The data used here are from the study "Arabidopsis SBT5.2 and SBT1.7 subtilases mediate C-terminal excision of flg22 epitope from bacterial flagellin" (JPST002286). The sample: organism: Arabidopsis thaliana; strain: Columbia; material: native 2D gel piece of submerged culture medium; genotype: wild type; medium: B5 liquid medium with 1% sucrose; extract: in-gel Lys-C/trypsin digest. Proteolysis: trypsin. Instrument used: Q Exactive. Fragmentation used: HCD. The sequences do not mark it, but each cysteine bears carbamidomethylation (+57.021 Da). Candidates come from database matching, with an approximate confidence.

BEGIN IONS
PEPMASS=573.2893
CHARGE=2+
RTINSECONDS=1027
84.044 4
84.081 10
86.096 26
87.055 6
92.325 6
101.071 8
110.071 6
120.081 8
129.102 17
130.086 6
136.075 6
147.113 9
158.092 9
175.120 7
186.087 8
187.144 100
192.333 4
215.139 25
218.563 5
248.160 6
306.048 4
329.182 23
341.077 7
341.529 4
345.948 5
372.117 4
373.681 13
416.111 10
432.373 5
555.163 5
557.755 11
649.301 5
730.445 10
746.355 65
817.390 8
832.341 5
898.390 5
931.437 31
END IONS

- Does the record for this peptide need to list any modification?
  No.

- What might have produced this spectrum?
  TINAPSSWGGR
Match probability: 99%

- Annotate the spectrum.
  187.144 a2, 746.355 y7, 931.437 y9, 86.096 imm. L/I, 215.139 b2, 329.182 b3, 373.681 y7²⁺, 158.092 y1-NH3, 817.390 y8, 186.087 int(NA), 175.120 y1, 87.055 imm. N, 649.301 y6

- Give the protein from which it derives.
  Pathogenesis-related thaumatin superfamily protein (At1g20030, A0A654EBE0, Arabidopsis thaliana), residues 59 to 69 (not unique: other genes encoding it, 2).

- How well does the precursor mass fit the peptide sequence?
  The error is +1.3 ppm relative to the theoretical m/z of 573.2885.

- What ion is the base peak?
  That's a2 at m/z 187.144, in other words the first 2 residues (TI), charge 1+, minus CO.

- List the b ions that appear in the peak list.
  b2 and b3.